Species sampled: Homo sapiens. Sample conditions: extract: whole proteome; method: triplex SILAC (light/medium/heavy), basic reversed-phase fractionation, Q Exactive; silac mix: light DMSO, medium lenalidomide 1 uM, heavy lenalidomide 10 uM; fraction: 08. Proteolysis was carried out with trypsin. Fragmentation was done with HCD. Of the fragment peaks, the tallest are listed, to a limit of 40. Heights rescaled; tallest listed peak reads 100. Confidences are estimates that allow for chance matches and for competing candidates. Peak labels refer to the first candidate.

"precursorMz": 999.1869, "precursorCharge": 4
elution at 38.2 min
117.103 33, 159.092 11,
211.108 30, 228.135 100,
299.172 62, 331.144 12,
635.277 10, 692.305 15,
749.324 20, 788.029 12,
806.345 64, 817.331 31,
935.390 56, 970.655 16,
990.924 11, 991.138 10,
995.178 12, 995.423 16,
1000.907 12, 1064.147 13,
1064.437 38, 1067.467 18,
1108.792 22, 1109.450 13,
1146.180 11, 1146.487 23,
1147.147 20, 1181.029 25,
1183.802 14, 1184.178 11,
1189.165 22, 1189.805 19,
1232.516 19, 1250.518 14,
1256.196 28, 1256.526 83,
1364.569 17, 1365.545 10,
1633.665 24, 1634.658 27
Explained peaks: {"y7": 635.277, "y8 +G": 692.305, "y9 +G": 749.324, "y10 +G": 806.345, "y11 +E": 935.390, "y12 +E": 1064.437, "y13 +W": 1250.518, "y14 +N": 1364.569, "y17 +PGD": 1633.665, "y17^2": 817.331, "y34^3": 1232.516, "y35^3 +A": 1256.196, "b2 +VQ": 228.135, "b3 +A": 299.172, "b20^2": 1181.029, "b2-17": 211.108, "int QAM": 331.144, "immonium W": 159.092, "y35^3+i": 1256.526, "y17+i": 1634.658}
First choice: VQAMQISSEKEEDDNEKRQDPGDNWEEGGGGGGGMEK
Confidence in the match: 90%
Modifications: none; Calculated monoisotopic mass: 3992.7025 Da; Matched intensity: 68%; Protein match: Protein CDV3 homolog (CDV3, Q9UKY7); Position in protein: 100-136; Taxon: Homo sapiens; Order not fixed by the main ion series: V1-Q2, M4-D20, P21-D23, G31-K37